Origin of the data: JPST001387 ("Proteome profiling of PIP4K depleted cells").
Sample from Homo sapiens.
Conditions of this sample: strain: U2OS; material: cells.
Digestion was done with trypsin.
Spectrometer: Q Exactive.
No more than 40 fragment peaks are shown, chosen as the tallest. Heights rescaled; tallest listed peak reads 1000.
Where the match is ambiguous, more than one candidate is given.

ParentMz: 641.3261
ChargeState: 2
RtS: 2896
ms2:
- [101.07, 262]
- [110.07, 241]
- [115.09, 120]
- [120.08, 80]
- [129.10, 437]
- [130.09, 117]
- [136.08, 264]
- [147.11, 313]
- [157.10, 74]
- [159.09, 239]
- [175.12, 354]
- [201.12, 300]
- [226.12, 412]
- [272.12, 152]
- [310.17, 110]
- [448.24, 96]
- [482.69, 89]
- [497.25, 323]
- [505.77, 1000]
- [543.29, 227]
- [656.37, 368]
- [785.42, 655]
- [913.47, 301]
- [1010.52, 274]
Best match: VGDPQELN[Ammonia-loss]GITR, probability 0.70
Explained peaks:
ion	m/z
y9 2+	505.77
y7	785.42
a2	129.10
int PQ	226.12
y6	656.37
y1	175.12
y9-NH3 2+	497.25
y8	913.47
y9	1010.52
immonium Q	101.07
y5	543.29
b3	272.12
y8-H2O 2+	448.24
b2	157.10